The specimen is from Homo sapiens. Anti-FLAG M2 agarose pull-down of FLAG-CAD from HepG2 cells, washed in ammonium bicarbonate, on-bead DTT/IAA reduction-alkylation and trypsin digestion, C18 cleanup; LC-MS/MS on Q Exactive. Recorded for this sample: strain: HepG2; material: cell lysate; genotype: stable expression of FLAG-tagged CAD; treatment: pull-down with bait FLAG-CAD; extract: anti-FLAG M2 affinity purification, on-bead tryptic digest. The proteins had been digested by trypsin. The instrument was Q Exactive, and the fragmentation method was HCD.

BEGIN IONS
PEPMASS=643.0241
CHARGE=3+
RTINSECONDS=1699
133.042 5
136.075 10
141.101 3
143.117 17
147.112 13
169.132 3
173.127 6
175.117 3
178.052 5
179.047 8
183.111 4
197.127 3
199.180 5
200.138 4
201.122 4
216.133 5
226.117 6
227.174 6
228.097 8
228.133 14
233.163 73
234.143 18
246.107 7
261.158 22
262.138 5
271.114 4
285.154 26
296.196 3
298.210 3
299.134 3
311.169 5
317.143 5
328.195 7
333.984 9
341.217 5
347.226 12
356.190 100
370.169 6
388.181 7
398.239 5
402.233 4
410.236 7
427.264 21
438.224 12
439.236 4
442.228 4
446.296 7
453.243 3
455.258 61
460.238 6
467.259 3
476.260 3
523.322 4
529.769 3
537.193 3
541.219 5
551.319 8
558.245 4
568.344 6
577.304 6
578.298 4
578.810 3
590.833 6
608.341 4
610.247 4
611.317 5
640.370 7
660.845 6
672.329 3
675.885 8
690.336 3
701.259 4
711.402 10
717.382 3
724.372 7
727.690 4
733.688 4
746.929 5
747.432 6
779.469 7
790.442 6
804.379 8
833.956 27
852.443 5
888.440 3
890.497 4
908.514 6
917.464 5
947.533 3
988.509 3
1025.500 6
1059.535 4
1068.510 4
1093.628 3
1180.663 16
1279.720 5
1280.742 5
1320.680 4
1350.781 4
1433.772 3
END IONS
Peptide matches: {"FLSSAAAVSK[+57.0215]EHPVVISK": "80%", "FLSSAAAVSKE[+57.0215]HPVVISK": "5%"}
Protein: Multifunctional protein CAD (CAD, P27708) | Location: 1110-1127
Annotation under the best match:
147.112 y1
234.143 y2
347.226 y3
446.296 y4
779.469 y7
908.514 y8
1093.628 y9
1180.663 y10
590.833 y10^2
1279.720 y11
640.370 y11^2
1350.781 y12
675.885 y12^2
711.402 y13^2
746.929 y14^2
790.442 y15^2
833.956 y16^2
890.497 y17^2
261.158 b2
216.133 y2-H2O
233.163 a2
228.097 int(SSA-H2O)
246.107 int(SSA)
296.196 int(PVV)
317.143 int(SSAA)
747.432 y14^2+i